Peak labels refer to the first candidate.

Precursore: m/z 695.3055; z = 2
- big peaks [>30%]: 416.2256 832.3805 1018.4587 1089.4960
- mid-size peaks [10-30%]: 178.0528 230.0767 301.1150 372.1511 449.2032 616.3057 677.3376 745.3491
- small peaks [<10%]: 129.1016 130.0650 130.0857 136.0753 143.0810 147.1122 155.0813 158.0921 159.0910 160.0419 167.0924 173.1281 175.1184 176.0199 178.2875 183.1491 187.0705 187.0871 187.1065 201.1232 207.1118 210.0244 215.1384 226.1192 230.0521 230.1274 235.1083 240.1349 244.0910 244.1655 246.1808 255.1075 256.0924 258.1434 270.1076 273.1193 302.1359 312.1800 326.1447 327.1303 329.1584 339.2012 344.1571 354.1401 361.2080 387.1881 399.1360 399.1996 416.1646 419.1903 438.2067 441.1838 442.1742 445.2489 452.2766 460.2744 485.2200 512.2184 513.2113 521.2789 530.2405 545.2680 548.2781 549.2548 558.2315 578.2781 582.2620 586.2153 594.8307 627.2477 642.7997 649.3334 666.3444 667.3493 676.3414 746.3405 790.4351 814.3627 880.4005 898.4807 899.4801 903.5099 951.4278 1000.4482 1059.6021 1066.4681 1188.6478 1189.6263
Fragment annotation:
y1 +R	175.1184
y4 +PGS	416.2256
y5 +E	545.2680
y6 +A	616.3057
y7 +E	745.3491
y8 +S	832.3805
y9 +W	1018.4587
y10 +A	1089.4960
b3 +GGD	230.0767
b4 +A	301.1150
b5 +A	372.1511
b6 +W	558.2315
y1-NH3	158.0921
y4-NH3	399.1996
y8-H2O	814.3627
y9-H2O	1000.4482
b5-H2O	354.1401
b7-H2O	627.2477
a4	273.1193
a5	344.1571
internal AA	143.0810
internal PG	155.0813
internal DA	187.0705
internal GDA	244.0910
internal AAW	329.1584
Imm-W	159.0910
Sequences that fit:
1. GGDAAWSEAEPGSR [99%]
PTMs: none
Theoretical neutral mass: 1388.5957 Da
Intensity explained: 63%
Cleavages seen: 9 of 13
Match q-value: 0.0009
Source protein: DNA mismatch repair protein Msh6 (Msh6, P54276)
Organism: Mus musculus
Measured neutral mass: 1388.596 Da
Residues the ladder does not order: G1-D3, P11-S13

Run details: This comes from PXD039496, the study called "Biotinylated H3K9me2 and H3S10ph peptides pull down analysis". Sample origin: Mus musculus. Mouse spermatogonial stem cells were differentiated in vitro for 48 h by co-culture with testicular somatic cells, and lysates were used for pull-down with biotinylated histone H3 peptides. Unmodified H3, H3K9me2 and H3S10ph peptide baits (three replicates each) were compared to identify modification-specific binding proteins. Sample conditions: strain: EGFP-SSC cell line; material: spermatogonial stem cell lysate; time: 48 h differentiation co-culture; extract: biotin-streptavidin peptide pull-down, on-bead digest. Proteins were subjected to digestion with trypsin. MS used: Orbitrap Fusion Lumos. Where isotope peaks gave a fragment's charge, it was converted to its singly charged m/z.